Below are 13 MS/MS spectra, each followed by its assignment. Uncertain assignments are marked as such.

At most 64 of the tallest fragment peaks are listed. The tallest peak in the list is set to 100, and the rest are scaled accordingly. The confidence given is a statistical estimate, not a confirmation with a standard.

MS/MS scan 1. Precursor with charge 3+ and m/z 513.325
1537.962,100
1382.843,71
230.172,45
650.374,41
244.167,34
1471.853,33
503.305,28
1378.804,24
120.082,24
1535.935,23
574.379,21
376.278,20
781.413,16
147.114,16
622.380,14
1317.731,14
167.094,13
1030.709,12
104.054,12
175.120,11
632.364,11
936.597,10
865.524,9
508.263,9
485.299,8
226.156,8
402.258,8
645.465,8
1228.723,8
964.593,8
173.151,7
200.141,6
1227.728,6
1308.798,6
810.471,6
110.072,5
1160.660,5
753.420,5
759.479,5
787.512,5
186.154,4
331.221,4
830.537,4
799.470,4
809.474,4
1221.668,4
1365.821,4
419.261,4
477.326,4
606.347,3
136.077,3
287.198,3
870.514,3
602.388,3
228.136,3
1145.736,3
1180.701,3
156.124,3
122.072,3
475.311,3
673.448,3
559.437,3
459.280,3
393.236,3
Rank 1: (+229.16)-YDK(+229.16)VPTK(+229.16)
Confidence: 90%
Order taken from the database: none
Identified fragments:
| m/z | ion |
|---|---|
| 376.278 | y1 |
| 477.326 | y2 |
| 574.379 | y3 |
| 673.448 | y4 |
| 1030.709 | y5 |
| 1145.736 | y6 |
| 393.236 | b1 |
| 508.263 | b2 |
| 865.524 | b3 |
| 964.593 | b4 |
| 936.597 | a4 |
| 1537.962 | precursor |
| 136.077 | imm(Y) |
| 230.172 | tag ion |

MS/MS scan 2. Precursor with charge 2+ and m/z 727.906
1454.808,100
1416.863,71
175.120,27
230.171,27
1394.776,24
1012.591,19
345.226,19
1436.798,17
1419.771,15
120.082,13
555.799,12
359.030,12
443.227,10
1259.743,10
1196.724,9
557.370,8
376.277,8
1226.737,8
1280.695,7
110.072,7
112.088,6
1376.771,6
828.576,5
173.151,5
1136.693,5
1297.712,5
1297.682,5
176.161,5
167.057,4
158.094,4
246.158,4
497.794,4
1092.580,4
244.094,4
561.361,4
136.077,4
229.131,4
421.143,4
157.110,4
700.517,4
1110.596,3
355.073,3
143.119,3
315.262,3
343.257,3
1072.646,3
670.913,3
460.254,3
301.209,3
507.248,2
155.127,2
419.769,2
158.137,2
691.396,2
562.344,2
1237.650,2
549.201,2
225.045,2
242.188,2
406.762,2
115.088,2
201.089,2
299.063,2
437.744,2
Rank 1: (+229.16)-LK(+229.16)QEDVAR with a calcium ion in place of two protons (+37.947 Da) (unlocalised)
Confidence: 90%
Identified fragments:
| m/z | ion |
|---|---|
| 175.120 | y1 |
| 246.158 | y2 |
| 345.226 | y3 |
| 460.254 | y4 |
| 343.257 | b1 |
| 700.517 | b2 |
| 828.576 | b3 |
| 1110.596 | b5 |
| 555.799 | b5^2+ |
| 1280.695 | b7 |
| 157.110 | y1-18 |
| 158.094 | y1-17 |
| 229.131 | y2-17 |
| 443.227 | y4-17 |
| 1092.580 | b5-18 |
| 315.262 | a1 |
| 1454.808 | precursor |
| 112.088 | imm(R-17) |
| 230.171 | tag ion |

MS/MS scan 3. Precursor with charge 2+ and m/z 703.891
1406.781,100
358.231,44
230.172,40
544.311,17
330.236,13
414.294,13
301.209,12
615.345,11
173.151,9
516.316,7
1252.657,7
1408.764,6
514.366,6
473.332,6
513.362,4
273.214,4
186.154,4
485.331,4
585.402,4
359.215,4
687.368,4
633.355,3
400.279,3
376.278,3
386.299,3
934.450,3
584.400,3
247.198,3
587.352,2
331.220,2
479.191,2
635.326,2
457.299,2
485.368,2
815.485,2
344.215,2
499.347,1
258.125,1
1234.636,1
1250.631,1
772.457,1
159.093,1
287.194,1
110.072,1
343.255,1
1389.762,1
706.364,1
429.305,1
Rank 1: (+229.16)-EFEAGGNPK(+229.16)
Confidence: 60%
Identified fragments:
| m/z | ion |
|---|---|
| 376.278 | y1 |
| 473.332 | y2 |
| 772.457 | y6 |
| 359.215 | b1 |
| 635.326 | b3 |
| 706.364 | b4 |
| 934.450 | b7 |
| 331.220 | a1 |
| 1406.781 | precursor |
| 230.172 | tag ion |

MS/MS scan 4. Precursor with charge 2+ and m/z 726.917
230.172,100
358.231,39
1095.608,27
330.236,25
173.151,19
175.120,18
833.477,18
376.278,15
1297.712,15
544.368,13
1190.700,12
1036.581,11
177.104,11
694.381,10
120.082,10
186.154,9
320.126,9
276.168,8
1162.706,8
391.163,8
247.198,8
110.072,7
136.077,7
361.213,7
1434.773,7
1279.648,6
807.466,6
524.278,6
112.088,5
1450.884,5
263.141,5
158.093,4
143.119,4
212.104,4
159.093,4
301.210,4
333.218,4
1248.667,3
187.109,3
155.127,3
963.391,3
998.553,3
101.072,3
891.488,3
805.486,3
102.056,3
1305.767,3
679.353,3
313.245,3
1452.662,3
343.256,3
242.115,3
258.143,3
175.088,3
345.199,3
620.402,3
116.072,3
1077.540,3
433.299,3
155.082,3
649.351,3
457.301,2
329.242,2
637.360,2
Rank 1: (+229.16)-QPGSSFK(+229.16)PF
Confidence: 95%
Order taken from the database: G3-F6, P8-F9
Identified fragments:
| m/z | ion |
|---|---|
| 263.141 | y2 |
| 620.402 | y3 |
| 998.553 | y7 |
| 1095.608 | y8 |
| 358.231 | b1 |
| 1190.700 | b7 |
| 330.236 | a1 |
| 1162.706 | a7 |
| 242.115 | PGS internal |
| 833.477 | PGSSFK(+229.16) internal |
| 101.072 | imm(Q) |
| 120.082 | imm(F) |
| 230.172 | tag ion |

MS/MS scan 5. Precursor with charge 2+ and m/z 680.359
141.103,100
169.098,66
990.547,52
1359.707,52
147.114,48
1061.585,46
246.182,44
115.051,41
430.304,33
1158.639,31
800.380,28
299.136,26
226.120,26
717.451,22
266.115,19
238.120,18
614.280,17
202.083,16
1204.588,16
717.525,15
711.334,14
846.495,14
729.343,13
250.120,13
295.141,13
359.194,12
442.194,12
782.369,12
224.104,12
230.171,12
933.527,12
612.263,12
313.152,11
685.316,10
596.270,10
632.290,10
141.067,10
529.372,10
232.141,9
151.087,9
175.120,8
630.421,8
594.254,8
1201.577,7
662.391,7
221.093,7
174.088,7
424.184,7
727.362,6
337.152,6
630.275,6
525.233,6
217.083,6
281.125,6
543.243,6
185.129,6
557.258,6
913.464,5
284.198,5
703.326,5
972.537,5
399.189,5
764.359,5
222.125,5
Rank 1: none found

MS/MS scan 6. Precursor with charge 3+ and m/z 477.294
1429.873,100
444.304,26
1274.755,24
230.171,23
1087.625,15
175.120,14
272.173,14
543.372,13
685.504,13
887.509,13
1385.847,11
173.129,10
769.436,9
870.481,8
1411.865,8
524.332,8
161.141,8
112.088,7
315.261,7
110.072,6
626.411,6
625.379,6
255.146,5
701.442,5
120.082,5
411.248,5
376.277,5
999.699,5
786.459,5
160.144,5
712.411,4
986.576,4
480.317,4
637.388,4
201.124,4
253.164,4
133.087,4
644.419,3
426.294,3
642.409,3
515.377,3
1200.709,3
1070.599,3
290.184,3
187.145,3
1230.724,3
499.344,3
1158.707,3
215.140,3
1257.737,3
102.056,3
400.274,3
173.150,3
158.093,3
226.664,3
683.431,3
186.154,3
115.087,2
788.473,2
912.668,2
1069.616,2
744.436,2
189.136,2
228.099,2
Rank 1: (+229.16)-ITVTGSTLRPR
Confidence: 99%
Order taken from the database: T7-R9
Identified fragments:
| m/z | ion |
|---|---|
| 175.120 | y1 |
| 272.173 | y2 |
| 642.409 | y5 |
| 786.459 | y7 |
| 887.509 | y8 |
| 986.576 | y9 |
| 1087.625 | y10 |
| 444.304 | b2 |
| 543.372 | b3 |
| 644.419 | b4 |
| 701.442 | b5 |
| 788.473 | b6 |
| 1158.707 | b9 |
| 158.093 | y1-17 |
| 255.146 | y2-17 |
| 411.248 | y3-17 |
| 524.332 | y4-17 |
| 625.379 | y5-17 |
| 712.411 | y6-17 |
| 769.436 | y7-17 |
| 870.481 | y8-17 |
| 1069.616 | y10-18 |
| 1070.599 | y10-17 |
| 426.294 | b2-18 |
| 626.411 | b4-18 |
| 683.431 | b5-18 |
| 315.261 | a1 |
| 515.377 | a3 |
| 1429.873 | precursor |
| 173.129 | TV-28 internal |
| 187.145 | TL-28 internal |
| 201.124 | TV internal |
| 215.140 | TL internal |
| 112.088 | imm(R-17) |
| 230.171 | tag ion |

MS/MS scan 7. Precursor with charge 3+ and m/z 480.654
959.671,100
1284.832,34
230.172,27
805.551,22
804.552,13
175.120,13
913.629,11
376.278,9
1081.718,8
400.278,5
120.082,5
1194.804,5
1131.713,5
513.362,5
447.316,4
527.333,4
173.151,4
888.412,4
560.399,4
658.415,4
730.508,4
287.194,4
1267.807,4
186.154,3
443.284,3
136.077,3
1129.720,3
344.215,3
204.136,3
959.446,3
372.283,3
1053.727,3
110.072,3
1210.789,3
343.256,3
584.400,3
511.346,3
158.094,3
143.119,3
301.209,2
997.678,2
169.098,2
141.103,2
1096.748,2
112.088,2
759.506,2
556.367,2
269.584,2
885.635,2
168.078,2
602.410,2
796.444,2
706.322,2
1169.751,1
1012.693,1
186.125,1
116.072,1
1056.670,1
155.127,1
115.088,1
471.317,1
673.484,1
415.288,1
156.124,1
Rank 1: (+229.16)-NVLK(+229.16)PALAR
Confidence: 90%
Order taken from the database: P5-A6
Identified fragments:
| m/z | ion |
|---|---|
| 175.120 | y1 |
| 527.333 | y5 |
| 997.678 | y7 |
| 1096.748 | y8 |
| 344.215 | b1 |
| 443.284 | b2 |
| 556.367 | b3 |
| 913.629 | b4 |
| 1081.718 | b6 |
| 1194.804 | b7 |
| 158.094 | y1-17 |
| 415.288 | a2 |
| 885.635 | a4 |
| 1053.727 | a6 |
| 112.088 | imm(R-17) |
| 230.172 | tag ion |

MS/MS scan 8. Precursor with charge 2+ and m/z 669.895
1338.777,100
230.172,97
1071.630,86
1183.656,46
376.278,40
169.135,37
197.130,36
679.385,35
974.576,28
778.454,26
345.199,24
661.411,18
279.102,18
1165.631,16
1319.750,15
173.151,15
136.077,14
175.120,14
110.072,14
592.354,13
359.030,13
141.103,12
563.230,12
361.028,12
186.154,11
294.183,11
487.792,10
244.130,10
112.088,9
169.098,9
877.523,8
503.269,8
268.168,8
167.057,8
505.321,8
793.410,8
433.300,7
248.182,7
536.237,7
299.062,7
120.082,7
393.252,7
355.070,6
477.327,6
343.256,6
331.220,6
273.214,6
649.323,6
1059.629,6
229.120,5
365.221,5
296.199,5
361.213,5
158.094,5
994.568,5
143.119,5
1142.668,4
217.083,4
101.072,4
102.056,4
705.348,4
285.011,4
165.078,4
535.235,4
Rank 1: (+229.16)-TGNQYLGK(+229.16)
Confidence: 40%
Identified fragments:
| m/z | ion |
|---|---|
| 376.278 | y1 |
| 433.300 | y2 |
| 331.220 | b1 |
| 793.410 | b5 |
| 1338.777 | precursor |
| 101.072 | imm(Q) |
| 136.077 | imm(Y) |
| 230.172 | tag ion |

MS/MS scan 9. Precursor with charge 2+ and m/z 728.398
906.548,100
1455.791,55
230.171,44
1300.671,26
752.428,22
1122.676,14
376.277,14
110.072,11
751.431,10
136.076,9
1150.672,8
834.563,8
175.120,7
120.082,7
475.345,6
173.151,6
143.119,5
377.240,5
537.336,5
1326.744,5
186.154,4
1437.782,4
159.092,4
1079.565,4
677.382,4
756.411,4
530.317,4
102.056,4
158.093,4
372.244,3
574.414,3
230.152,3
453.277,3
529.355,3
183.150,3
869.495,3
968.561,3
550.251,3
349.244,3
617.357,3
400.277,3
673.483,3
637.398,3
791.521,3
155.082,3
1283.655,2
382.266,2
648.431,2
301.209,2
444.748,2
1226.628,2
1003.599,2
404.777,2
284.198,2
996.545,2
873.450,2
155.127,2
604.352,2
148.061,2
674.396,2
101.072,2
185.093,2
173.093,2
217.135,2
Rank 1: (+229.16)-FGK(+229.16)DPFTGE
Confidence: 95%
Order taken from the database: G2-K3, T7-G8
Identified fragments:
| m/z | ion |
|---|---|
| 148.061 | y1 |
| 550.251 | y5 |
| 1079.565 | y8 |
| 377.240 | b1 |
| 791.521 | b3 |
| 906.548 | b4 |
| 1003.599 | b5 |
| 1150.672 | b6 |
| 617.357 | b7-18^2+ |
| 349.244 | a1 |
| 1122.676 | a6 |
| 1455.791 | precursor |
| 530.317 | GK(+229.16)D internal |
| 102.056 | imm(E) |
| 120.082 | imm(F) |
| 230.171 | tag ion |

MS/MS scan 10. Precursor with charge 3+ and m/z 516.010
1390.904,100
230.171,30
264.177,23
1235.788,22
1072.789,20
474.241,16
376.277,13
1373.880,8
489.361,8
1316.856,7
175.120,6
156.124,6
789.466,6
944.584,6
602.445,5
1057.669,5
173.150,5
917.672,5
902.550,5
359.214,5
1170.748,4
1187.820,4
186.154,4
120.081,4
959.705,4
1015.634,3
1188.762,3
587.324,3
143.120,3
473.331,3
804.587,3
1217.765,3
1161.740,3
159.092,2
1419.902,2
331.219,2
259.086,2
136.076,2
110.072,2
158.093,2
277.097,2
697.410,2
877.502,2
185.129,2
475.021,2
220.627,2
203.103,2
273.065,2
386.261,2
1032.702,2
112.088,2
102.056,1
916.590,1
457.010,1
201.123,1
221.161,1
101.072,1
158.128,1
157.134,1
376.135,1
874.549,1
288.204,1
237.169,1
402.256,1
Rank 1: (+229.16)-EDIK(+229.16)ILK(+229.16)
Confidence: 95%
Order taken from the database: none
Identified fragments:
| m/z | ion |
|---|---|
| 376.277 | y1 |
| 489.361 | y2 |
| 602.445 | y3 |
| 959.705 | y4 |
| 1072.789 | y5 |
| 1187.820 | y6 |
| 359.214 | b1 |
| 474.241 | b2 |
| 587.324 | b3 |
| 944.584 | b4 |
| 1057.669 | b5 |
| 1170.748 | b6 |
| 331.219 | a1 |
| 916.590 | a4 |
| 102.056 | imm(E) |
| 230.171 | tag ion |

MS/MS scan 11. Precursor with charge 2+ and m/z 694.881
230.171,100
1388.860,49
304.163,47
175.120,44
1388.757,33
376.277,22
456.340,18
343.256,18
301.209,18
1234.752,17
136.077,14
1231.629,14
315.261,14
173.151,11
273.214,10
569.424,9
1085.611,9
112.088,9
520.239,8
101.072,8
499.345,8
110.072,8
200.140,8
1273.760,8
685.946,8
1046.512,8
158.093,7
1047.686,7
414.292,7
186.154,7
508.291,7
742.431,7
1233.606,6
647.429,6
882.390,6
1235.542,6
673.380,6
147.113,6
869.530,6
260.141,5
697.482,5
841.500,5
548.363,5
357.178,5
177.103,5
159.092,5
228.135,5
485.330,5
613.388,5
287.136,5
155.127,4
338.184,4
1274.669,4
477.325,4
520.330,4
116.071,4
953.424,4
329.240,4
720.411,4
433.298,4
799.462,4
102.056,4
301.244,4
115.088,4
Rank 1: (+229.16)-ILIQGN(+0.98)TDER
Confidence: 95%
Order taken from the database: G5-N6, T7-D8
Identified fragments:
| m/z | ion |
|---|---|
| 175.120 | y1 |
| 304.163 | y2 |
| 520.239 | y4 |
| 1046.512 | y9 |
| 343.256 | b1 |
| 456.340 | b2 |
| 569.424 | b3 |
| 697.482 | b4 |
| 869.530 | b6 |
| 1085.611 | b8 |
| 158.093 | y1-17 |
| 287.136 | y2-17 |
| 315.261 | a1 |
| 1388.757 | precursor |
| 101.072 | imm(Q) |
| 102.056 | imm(E) |
| 112.088 | imm(R-17) |
| 230.171 | tag ion |

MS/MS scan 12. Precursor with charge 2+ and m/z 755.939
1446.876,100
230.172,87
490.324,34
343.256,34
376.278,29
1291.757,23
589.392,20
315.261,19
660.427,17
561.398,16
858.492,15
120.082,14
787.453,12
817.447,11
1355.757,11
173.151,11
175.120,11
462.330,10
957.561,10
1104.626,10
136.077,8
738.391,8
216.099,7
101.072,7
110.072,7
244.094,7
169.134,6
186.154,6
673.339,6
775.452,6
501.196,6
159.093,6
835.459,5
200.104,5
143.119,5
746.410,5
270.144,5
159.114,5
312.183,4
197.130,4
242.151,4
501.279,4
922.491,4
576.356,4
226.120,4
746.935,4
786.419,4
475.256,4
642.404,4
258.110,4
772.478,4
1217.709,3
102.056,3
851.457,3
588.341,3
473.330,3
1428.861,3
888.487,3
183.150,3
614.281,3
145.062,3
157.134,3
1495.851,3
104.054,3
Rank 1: (+229.16)-LFVM(+15.99)DAVNK(+229.16)
Confidence: 99%
Order taken from the database: V7-N8
Identified fragments:
| m/z | ion |
|---|---|
| 376.278 | y1 |
| 660.427 | y4 |
| 775.452 | y5 |
| 343.256 | b1 |
| 490.324 | b2 |
| 589.392 | b3 |
| 851.457 | b5 |
| 922.491 | b6 |
| 858.492 | y6-64 |
| 957.561 | y7-64 |
| 1104.626 | y8-64 |
| 787.453 | b5-64 |
| 315.261 | a1 |
| 462.330 | a2 |
| 561.398 | a3 |
| 746.935 | precursor-18^2+ |
| 104.054 | imm(M) |
| 120.082 | imm(F) |
| 230.172 | tag ion |

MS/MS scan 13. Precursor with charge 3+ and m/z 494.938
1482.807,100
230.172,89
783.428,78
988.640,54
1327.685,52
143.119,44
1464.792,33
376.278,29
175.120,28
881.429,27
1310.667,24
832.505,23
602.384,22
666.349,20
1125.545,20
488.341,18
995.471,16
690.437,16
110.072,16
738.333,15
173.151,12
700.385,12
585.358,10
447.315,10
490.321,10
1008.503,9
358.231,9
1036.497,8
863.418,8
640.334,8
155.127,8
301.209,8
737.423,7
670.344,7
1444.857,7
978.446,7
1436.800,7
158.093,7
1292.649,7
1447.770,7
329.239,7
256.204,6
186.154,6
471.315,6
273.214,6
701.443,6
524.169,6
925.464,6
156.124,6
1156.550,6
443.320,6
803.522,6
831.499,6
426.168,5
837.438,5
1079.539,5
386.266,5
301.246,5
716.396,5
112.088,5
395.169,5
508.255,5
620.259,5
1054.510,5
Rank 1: no reliable match

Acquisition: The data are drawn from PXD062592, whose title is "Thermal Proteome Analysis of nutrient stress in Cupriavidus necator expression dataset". Sample: Cupriavidus necator H16. Proteins were subjected to digestion with trypsin. Tandem mass spectra were obtained on Q Exactive. Processing: isotope clusters collapsed and converted to charge 1; other peaks left as measured.